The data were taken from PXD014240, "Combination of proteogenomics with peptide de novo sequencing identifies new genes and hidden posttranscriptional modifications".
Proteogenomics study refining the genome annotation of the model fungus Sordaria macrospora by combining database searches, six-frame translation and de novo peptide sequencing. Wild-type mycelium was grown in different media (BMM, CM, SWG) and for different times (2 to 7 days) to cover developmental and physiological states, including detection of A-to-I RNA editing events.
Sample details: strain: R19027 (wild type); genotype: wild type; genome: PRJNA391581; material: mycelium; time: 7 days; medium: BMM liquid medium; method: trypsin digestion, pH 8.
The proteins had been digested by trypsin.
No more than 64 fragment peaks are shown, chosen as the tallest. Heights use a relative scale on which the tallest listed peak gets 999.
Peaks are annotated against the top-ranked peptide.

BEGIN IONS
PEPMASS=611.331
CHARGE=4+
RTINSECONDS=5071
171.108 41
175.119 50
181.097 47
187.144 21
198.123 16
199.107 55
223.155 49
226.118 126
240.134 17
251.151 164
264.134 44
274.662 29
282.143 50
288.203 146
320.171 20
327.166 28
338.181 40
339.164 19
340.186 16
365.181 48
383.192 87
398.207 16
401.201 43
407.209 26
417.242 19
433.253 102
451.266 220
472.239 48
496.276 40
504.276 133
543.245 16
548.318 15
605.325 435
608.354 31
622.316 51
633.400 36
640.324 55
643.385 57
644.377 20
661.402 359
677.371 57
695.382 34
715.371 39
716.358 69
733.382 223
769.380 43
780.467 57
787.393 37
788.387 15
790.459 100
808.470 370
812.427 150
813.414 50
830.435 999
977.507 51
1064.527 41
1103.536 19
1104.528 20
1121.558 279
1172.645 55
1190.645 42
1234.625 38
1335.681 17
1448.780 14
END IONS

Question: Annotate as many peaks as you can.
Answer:
175.12 y1
288.20 y2
417.24 y3
504.28 y4
605.33 y5
733.38 y6
830.44 y7
977.51 y8
1064.53 y9
1121.56 y10
1234.63 y11
1335.68 y12
251.15 b2
338.18 b3
451.27 b4
548.32 b5
274.66 b5^2+
661.40 b6
808.47 b7
715.37 y6-H2O
716.36 y6-NH3
812.43 y7-H2O
813.41 y7-NH3
407.21 y7-NH3^2+
1103.54 y10-H2O
1104.53 y10-NH3
320.17 b3-H2O
433.25 b4-H2O
643.39 b6-H2O
790.46 b7-H2O
1190.65 b11-H2O
223.16 a2
181.10 internal PT-H2O
198.12 internal PQ-CO
199.11 internal PT
226.12 internal PQ
327.17 internal PQT
401.20 internal PTTT

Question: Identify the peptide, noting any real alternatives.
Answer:
* HLSLPLFPTTTIGSFPQTSEIR (prob. 0.99)

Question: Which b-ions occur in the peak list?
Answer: b2, b3, b4, b5, b6 and b7.

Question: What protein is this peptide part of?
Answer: 5-methyltetrahydropteroyltriglutamate--homocysteine S-methyltransferase (SMACR_05345, A0A8S8ZWH3), residues 430 to 451.